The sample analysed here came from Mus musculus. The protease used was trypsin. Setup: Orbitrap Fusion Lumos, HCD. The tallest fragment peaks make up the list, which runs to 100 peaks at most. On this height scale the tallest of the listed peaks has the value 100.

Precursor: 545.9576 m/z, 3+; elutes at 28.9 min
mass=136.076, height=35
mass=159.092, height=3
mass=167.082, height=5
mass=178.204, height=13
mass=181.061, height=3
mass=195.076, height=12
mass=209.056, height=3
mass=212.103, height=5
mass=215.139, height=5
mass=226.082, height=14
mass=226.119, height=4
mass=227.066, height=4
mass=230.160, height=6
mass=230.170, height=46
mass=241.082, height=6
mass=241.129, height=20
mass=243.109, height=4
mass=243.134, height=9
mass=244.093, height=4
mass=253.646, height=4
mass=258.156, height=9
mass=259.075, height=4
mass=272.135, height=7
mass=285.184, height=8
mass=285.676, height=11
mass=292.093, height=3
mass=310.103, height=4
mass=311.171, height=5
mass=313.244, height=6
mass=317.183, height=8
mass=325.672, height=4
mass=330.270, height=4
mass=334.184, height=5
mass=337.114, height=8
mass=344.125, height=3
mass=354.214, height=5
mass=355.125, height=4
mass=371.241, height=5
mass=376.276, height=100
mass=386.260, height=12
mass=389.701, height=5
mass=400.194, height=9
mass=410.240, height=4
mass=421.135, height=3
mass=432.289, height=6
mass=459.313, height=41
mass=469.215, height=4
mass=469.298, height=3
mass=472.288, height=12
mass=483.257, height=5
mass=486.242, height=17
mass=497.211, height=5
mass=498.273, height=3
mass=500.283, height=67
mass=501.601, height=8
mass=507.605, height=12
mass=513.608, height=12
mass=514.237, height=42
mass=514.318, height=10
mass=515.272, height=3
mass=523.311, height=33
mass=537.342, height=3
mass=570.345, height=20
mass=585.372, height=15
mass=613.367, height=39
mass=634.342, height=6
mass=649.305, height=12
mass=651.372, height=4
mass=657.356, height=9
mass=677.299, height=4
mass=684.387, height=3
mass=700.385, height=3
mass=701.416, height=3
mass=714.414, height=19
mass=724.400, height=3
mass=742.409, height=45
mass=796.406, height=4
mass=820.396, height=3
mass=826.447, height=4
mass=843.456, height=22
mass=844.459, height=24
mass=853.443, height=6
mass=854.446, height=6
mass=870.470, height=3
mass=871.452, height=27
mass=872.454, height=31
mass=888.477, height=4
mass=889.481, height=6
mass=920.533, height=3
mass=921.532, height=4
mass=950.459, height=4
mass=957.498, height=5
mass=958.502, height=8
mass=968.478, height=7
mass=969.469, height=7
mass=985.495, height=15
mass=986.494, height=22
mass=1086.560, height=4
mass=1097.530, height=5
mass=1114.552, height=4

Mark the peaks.
376.276 -> y1 +K[TMT6plex], 523.311 -> y2 +M[Oxidation], 651.372 -> y3 +Q, 258.156 -> b2 +TR, 371.241 -> b3 +L, 500.283 -> b4 +E, 613.367 -> b5 +L, 742.409 -> b6 +E, 871.452 -> b7 +E, 985.495 -> b8 +N, 459.313 -> y2-CH4SO, 253.646 -> y2-NH3^2, 634.342 -> y3-NH3, 701.416 -> y4-CH4SO, 241.129 -> b2-NH3, 354.214 -> b3-NH3, 483.257 -> b4-NH3, 724.400 -> b6-H2O, 853.443 -> b7-H2O, 230.160 -> a2, 472.288 -> a4, 585.372 -> a5, 714.414 -> a6, 843.456 -> a7, 957.498 -> a8, 230.170 -> cleaved tag

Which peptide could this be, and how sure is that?
TRLELEENQM[Oxidation]K[TMT6plex] (prob. 99%)

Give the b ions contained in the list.
b2, b3, b4, b5, b6, b7 and b8.

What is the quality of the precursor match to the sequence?
m/z calculated: 545.9573. Resulting error: +0.6 ppm.